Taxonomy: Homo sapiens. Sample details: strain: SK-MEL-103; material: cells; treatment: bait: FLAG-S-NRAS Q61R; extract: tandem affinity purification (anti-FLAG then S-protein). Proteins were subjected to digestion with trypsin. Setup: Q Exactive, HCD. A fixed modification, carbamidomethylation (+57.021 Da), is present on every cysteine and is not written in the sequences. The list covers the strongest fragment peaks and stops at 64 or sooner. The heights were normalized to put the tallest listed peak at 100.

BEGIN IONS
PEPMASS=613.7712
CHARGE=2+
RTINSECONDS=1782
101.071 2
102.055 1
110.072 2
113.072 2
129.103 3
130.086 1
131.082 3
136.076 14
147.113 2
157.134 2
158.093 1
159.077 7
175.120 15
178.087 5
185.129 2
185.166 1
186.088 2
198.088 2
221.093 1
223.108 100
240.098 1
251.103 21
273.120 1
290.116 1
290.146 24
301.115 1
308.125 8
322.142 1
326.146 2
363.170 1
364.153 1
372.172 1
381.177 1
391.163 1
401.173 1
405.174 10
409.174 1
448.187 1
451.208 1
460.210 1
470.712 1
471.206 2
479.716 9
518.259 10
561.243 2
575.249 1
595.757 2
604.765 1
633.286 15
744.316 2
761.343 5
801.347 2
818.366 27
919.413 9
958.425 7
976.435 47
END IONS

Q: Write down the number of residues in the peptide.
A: Its length is 11 residues.

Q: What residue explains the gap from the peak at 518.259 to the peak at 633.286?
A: The separation is 115.027, consistent with aspartate (D) at residue mass 115.027.

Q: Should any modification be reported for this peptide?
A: No modification to report.

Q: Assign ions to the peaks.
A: [(175.12, "y1 +R"), (290.15, "y2 +D"), (405.17, "y3 +D"), (518.26, "y4 +I"), (633.29, "y5 +D"), (761.34, "y6 +Q"), (381.18, "y6^2"), (818.37, "y7 +G"), (919.41, "y8 +T"), (460.21, "y8^2"), (976.44, "y9 +G"), (251.10, "b2 +SY"), (308.13, "b3 +G"), (409.17, "b4 +T"), (158.09, "y1-17"), (273.12, "y2-17"), (744.32, "y6-17"), (372.17, "y6-18^2"), (801.35, "y7-17"), (401.17, "y7-17^2"), (451.21, "y8-18^2"), (958.43, "y9-18"), (479.72, "y9-18^2"), (561.24, "y10-18^2"), (290.12, "b3-18"), (391.16, "b4-18"), (448.19, "b5-18"), (223.11, "a2"), (604.77, "prec-18^2"), (131.08, "internal-GT-28"), (159.08, "internal-GT"), (186.09, "internal-GQ"), (221.09, "internal-YG"), (301.12, "internal-GQD"), (322.14, "internal-YGT"), (101.07, "immonium Q"), (136.08, "immonium Y")]

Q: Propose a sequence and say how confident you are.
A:
1. SYGTGQDIDDR | very high, 99%

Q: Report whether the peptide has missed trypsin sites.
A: None were missed.

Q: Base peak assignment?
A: The ion a2 accounts for m/z 223.108: the first 2 residues (SY), charge 1+, minus CO.